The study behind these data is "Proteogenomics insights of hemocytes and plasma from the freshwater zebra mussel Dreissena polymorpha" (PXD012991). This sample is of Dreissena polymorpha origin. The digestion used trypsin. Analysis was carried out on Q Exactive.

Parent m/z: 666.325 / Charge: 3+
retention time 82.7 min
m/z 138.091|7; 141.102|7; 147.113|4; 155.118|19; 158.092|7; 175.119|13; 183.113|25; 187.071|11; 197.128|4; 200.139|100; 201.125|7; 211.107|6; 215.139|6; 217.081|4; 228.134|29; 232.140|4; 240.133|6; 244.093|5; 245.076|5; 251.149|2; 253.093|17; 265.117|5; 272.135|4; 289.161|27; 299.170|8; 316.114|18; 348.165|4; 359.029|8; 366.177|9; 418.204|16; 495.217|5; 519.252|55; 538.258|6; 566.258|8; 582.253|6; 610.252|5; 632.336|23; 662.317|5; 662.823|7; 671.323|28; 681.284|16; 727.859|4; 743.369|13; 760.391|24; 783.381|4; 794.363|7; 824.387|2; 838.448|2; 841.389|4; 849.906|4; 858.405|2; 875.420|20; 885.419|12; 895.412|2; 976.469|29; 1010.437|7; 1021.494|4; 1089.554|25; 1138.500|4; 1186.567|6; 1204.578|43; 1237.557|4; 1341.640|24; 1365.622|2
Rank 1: NLADEIHDLTDQLTEGGR
Estimated probability: 99%
Lower-ranked matches: none in contention
Formula: C82H133N25O33; Monoisotopic mass: 1995.9498 Da; Intensity explained: 80%; Bond coverage: 15 of 17; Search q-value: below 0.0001; Measured neutral mass: 1995.953 Da; Stretches of unproven order: N1-L2, D4-E5
Peak annotations:
- a2, 200.139
- y5, 519.252
- y11, 1204.578
- b2, 228.134
- y9, 976.469
- y12++, 671.323
- y3, 289.161
- y10, 1089.554
- y7, 760.391
- y12, 1341.640
- y6, 632.336
- y8, 875.420
- int(ADE), 316.114
- int(HD), 253.093
- y4, 418.204
- y7-NH3, 743.369
- y1, 175.119
- y16++, 885.419
- int(AD), 187.071
- int(IHD), 366.177
- b3, 299.170
- y1-NH3, 158.092
- y12-H2O++ M+1, 662.823
- b2-NH3, 211.107
- int(LT), 215.139
- y11-H2O, 1186.567
- int(DEIH), 495.217
- int(DE), 245.076
- y12-H2O++, 662.317
- int(DQ), 244.093
- y15-NH3++, 841.389
- int(TD), 217.081
- y15++, 849.906
- y14-H2O++, 783.381
- y3-NH3, 272.135
- y2, 232.140
- y13++, 727.859
- b9, 1021.494
- int(LT-H2O), 197.128
- int(IH), 251.149
- b12, 1365.622